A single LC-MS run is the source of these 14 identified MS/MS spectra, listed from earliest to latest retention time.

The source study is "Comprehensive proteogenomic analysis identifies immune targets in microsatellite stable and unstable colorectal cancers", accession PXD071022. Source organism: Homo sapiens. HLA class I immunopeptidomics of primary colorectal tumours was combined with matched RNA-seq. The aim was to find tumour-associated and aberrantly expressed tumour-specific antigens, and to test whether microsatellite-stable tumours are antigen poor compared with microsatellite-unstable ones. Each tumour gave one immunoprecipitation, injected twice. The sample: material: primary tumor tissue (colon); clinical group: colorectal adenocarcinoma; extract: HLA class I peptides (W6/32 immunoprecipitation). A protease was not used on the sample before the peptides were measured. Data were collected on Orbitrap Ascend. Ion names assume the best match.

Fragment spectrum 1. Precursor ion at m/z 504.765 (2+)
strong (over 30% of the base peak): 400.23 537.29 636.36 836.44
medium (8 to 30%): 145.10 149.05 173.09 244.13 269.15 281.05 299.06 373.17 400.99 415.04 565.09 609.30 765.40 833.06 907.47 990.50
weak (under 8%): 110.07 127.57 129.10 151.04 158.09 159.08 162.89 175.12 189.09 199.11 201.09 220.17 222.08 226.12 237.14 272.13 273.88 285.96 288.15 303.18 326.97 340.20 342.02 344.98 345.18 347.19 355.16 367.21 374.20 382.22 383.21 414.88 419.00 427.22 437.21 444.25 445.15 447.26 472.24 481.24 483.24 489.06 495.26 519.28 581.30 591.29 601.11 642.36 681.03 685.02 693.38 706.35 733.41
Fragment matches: {"imm. H": 110.07, "a2": 145.10, "y1-17": 158.09, "b2": 173.09, "y1": 175.12, "AE internal": 201.09, "b3-18": 226.12, "VH internal": 237.14, "b3": 244.13, "y5^2+": 269.15, "AAE internal": 272.13, "y3": 303.18, "a4": 345.18, "b4-18": 355.16, "b4": 373.17, "y7-18^2+": 374.20, "y4-18": 382.22, "y7^2+": 383.21, "y4": 400.23, "AEVH internal": 437.21, "a5": 444.25, "b5": 472.24, "y5": 537.29, "a6": 581.30, "b6-18": 591.29, "b6": 609.30, "y6": 636.36, "b7": 706.35, "y7": 765.40, "y8": 836.44, "y9": 907.47}
Candidate sequences:
1) TAAEVHPAGR (almost certain, 99%)
Mods: none

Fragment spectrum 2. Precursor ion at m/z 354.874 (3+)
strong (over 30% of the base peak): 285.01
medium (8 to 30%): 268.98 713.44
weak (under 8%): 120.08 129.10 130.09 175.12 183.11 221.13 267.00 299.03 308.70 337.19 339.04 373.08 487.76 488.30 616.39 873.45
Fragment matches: {"imm. F": 120.08, "y1": 175.12, "y5^2+": 308.70, "y4": 488.30, "y5": 616.39, "y6": 713.44}
Candidate sequences:
1) TTFPKANKR (highly likely, 90%)
Mods: none

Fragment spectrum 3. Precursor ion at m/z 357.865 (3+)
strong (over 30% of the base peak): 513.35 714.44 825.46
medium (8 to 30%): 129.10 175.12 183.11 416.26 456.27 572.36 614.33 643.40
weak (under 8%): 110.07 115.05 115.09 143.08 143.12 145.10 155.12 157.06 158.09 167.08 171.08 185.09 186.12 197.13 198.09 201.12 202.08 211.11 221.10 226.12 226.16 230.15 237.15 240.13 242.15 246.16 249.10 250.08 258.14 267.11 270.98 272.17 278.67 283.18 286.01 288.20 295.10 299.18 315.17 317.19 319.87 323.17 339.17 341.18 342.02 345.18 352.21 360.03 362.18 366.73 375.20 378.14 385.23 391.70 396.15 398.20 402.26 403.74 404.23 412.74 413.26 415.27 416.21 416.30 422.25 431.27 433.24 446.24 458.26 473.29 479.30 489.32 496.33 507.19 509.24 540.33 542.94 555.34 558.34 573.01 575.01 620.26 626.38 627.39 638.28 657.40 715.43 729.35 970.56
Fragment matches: {"y1-17": 158.09, "y1": 175.12, "b2-18": 197.13, "y2": 246.16, "y3": 375.20, "y4": 446.24, "b4": 458.26, "y6": 614.33, "y7": 729.35}
Candidate sequences:
1) ITKDPAAEAR (highly likely, 90%)
Mods: none

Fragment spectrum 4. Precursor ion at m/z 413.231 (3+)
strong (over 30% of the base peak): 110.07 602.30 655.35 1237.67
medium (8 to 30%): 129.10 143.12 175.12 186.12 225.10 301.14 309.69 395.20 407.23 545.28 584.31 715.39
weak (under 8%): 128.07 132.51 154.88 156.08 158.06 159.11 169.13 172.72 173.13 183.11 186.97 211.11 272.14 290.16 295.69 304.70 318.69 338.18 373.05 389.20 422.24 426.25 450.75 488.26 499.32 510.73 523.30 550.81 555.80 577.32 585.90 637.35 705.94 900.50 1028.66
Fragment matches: {"imm. H": 110.07, "y1": 175.12, "GK internal": 186.12, "b2": 225.10, "y2-17": 272.14, "b6-18^2+": 309.69, "b6^2+": 318.69, "b3": 338.18, "b4": 395.20, "p-18^3+": 407.23, "y8^2+": 422.24, "y9^2+": 450.75, "y4": 488.26, "b5": 523.30, "y5": 545.28, "y11^2+": 550.81, "y6": 602.30, "y7": 715.39, "y9": 900.50, "p": 1237.67}
Candidate sequences:
1) HSIGKIGGAQNR (almost certain, 99%)
Mods: none

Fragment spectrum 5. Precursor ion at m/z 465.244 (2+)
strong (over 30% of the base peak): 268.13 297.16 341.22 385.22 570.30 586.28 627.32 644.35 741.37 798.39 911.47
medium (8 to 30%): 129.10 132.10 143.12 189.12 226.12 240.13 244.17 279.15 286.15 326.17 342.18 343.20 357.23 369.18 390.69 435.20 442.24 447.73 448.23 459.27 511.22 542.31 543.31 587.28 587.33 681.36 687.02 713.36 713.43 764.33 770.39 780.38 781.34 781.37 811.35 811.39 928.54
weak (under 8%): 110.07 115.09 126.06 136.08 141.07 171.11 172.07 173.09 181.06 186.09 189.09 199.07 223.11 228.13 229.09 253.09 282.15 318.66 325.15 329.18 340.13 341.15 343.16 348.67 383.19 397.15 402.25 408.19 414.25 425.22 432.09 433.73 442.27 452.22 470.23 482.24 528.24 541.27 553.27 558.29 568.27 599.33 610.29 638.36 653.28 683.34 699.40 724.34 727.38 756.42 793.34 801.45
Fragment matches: {"y1": 132.10, "y2-18": 171.11, "GN internal": 172.07, "GQ internal": 186.09, "y2": 189.12, "GNG internal": 229.09, "b2": 286.15, "y4-18": 342.18, "y4-17": 343.16, "a3": 357.23, "b3": 385.22, "b8-18^2+": 390.69, "a4": 414.25, "b4-17": 425.22, "b4": 442.24, "y6-17": 528.24, "a5": 542.31, "b5": 570.30, "a6": 599.33, "b6-17": 610.29, "b6": 627.32, "b7-17": 724.34, "b7": 741.37, "a8": 770.39, "b8-18": 780.38, "b8-17": 781.37, "b8": 798.39}
Candidate sequences:
1) REVGQGNGL (almost certain, 99%)
Mods: none

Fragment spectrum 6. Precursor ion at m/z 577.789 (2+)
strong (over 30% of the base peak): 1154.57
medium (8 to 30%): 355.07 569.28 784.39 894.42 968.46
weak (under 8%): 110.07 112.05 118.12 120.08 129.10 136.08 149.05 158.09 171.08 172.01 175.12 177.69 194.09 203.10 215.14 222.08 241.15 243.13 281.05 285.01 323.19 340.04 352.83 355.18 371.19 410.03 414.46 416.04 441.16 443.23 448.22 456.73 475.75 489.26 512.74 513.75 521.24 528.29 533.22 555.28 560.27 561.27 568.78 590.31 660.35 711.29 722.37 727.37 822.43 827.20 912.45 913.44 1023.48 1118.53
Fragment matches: {"imm. H": 110.07, "a2": 215.14, "b2": 243.13, "y5-18^2+": 355.18, "b3": 371.19, "y7-17^2+": 448.22, "y7^2+": 456.73, "b8^2+": 475.75, "y3": 489.26, "y8-17^2+": 512.74, "y8^2+": 521.24, "p-18^2+": 568.78, "p-17^2+": 569.28, "y4": 590.31, "y5": 727.37, "y6": 784.39, "y7": 912.45, "y8-18": 1023.48, "p": 1154.57}
Candidate sequences:
1) LEQGHTRQW (almost certain, 99%)
Mods: none

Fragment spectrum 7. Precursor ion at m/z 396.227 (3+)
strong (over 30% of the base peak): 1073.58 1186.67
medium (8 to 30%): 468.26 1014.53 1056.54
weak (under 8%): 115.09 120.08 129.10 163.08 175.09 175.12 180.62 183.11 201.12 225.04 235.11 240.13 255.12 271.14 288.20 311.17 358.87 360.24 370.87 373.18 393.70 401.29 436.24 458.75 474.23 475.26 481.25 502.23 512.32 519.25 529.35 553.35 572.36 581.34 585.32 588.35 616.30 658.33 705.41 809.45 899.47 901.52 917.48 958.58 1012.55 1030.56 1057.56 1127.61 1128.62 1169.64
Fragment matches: {"y2": 288.20, "b3": 373.18, "b6^2+": 393.70, "y3": 401.29, "a4": 474.23, "b4": 502.23, "y4-17": 512.32, "y4": 529.35, "b5": 658.33, "b7": 899.47, "y7": 901.52, "y8-18": 1012.55, "y8": 1030.56, "p": 1186.67}
Candidate sequences:
1) RESERQLRL (highly likely, 90%)
Mods: none
Probably co-isolated: EVTRILDGKR, 3+, precursor 396.24. Ions: y1 175.12, y3 360.24, y4 475.26, y5 588.35, y8 958.58

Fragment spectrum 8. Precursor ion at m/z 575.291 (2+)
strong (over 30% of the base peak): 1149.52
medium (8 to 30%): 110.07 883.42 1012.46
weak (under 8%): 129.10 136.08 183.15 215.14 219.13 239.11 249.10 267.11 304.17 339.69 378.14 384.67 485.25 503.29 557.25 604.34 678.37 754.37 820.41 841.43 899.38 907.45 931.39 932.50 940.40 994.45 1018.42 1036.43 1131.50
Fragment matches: {"a2": 215.14, "y5": 503.29, "y6": 604.34, "y8": 820.41, "y9": 907.45}
Candidate sequences:
1) ELSSETSGIAR (highly likely, 90%)
Mods: none
Probably co-isolated: HEESREYSL, 2+, precursor 575.26. Ions: y2 219.13, b2 267.11, y6 754.37, y7 883.42, b7 931.39, y8 1012.46, b8 1018.42

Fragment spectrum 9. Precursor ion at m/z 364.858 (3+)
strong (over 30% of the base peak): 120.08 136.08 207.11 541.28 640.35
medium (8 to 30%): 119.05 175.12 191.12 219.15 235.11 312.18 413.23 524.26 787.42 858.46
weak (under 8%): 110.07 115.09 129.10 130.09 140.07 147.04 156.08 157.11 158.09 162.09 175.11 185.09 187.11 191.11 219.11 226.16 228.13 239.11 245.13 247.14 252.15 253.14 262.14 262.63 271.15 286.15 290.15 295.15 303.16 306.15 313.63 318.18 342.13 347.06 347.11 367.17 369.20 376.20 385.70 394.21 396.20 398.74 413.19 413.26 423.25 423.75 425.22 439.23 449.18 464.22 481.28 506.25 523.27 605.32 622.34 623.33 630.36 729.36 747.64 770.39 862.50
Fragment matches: {"imm. H": 110.07, "imm. F": 120.08, "imm. Y": 136.08, "y1-18": 157.11, "y1-17": 158.09, "y1": 175.12, "AF-28 internal": 191.12, "AF internal": 219.11, "FV-28 internal": 219.15, "VQ internal": 228.13, "b2": 235.11, "TH internal": 239.11, "FV internal": 247.14, "y4-18^2+": 262.14, "y4-17^2+": 262.63, "y4^2+": 271.15, "AAF internal": 290.15, "y2-17": 295.15, "b3": 306.15, "y2": 312.18, "AFV internal": 318.18, "QTH internal": 367.17, "y6-17^2+": 385.70, "y6^2+": 394.21, "y3-17": 396.20, "y3": 413.23, "y4-18": 523.27, "y4-17": 524.26, "y4": 541.28, "y5-18": 622.34, "y5-17": 623.33, "y5": 640.35, "y6-17": 770.39, "y6": 787.42, "y7": 858.46}
Candidate sequences:
1) YAAFVQTHR (almost certain, 99%)
Mods: none

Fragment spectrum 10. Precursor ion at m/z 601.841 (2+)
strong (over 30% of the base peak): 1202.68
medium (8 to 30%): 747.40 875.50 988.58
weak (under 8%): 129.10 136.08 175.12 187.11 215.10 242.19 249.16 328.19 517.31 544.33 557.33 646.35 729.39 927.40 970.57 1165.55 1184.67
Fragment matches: {"y1": 175.12, "a2": 187.11, "b2": 215.10, "IK internal": 242.19, "b3": 328.19, "y5": 517.31, "y10^2+": 544.33, "b5": 557.33, "y6": 646.35, "y7-18": 729.39, "y7": 747.40, "y8": 875.50, "y9-18": 970.57, "y9": 988.58, "p": 1202.68}
Candidate sequences:
1) DVIKTEGATLR (almost certain, 99%)
Mods: none

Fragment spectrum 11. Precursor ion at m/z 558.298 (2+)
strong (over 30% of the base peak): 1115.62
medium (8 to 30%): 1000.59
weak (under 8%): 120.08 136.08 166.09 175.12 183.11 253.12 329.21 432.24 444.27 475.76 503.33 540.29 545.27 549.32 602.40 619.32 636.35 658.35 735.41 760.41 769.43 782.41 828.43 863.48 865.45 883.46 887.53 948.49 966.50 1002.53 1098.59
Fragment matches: {"imm. F": 120.08, "y1": 166.09, "y2": 253.12, "b7^2+": 432.24, "b8^2+": 475.76, "b5-17": 619.32, "b5": 636.35, "b6": 735.41, "b7": 863.48}
Candidate sequences:
1) KEHLQVQSF (highly likely, 90%)
Mods: none

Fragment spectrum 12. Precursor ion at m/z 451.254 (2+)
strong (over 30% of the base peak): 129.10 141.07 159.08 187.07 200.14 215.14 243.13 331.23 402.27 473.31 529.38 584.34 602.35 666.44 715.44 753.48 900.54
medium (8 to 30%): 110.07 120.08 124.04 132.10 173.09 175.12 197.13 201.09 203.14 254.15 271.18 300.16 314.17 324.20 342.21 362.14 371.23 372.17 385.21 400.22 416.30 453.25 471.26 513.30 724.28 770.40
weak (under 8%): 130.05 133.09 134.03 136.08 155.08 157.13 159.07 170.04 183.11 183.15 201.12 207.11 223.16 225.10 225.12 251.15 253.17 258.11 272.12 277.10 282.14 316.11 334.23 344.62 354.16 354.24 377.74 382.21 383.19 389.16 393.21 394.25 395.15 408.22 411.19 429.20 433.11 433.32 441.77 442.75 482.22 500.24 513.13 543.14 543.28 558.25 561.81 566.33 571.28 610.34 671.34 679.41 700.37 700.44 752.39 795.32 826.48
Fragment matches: {"y1": 132.10, "a2": 159.08, "b2": 187.07, "y2": 203.14, "AAK internal": 271.18, "EAA internal": 272.12, "b3-18": 282.14, "b3": 300.16, "LEA internal": 314.17, "y3": 331.23, "AAKA internal": 342.21, "LEAA internal": 385.21, "EAAK internal": 400.22, "y4": 402.27, "b4-18": 411.19, "b4": 429.20, "y5": 473.31, "b5-18": 482.22, "b5": 500.24, "a6": 543.28, "b6": 571.28, "y6-18": 584.34, "y6": 602.35, "y7": 715.44, "b8-18": 752.39, "b8": 770.40}
Candidate sequences:
1) GELEAAKAL (almost certain, 99%)
Mods: none

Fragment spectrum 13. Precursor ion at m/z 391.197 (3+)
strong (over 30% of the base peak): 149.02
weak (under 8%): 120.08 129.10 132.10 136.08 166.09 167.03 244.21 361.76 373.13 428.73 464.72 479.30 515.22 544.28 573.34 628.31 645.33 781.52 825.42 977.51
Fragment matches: {"imm. F": 120.08, "imm. Y": 136.08, "y1": 166.09, "b4": 515.22, "y4": 544.28, "b5": 628.31, "b7-18": 825.42}
Candidate sequences:
1) RENDIKSYF (highly likely, 90%)
Mods: none

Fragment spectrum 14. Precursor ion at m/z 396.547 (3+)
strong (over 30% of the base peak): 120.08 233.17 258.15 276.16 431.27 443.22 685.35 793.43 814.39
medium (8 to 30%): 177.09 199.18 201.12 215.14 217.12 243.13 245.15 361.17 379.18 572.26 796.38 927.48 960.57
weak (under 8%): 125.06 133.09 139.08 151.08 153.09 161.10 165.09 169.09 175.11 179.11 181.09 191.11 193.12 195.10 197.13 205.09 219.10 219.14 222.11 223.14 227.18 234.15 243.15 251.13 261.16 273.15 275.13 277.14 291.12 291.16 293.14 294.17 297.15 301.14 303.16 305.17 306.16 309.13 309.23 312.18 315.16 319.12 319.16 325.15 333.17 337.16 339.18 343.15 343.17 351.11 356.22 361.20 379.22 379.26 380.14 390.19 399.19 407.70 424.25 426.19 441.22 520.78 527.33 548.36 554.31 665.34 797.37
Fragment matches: {"imm. F": 120.08, "LL-28 internal": 199.18, "LE-28 internal": 215.14, "y3^2+": 222.11, "LL internal": 227.18, "a2": 233.17, "LE internal": 243.13, "b2": 261.16, "HR internal": 294.17, "y2": 306.16, "y5^2+": 343.17, "LLE internal": 356.22, "y6^2+": 407.70, "y3-17": 426.19, "y3": 443.22, "y8^2+": 520.78, "y4": 572.26, "y5": 685.35, "y6-18": 796.38, "y6-17": 797.37, "y6": 814.39, "y7": 927.48}
Candidate sequences:
1) FLLELEHRM (almost certain, 99%)
Mods: none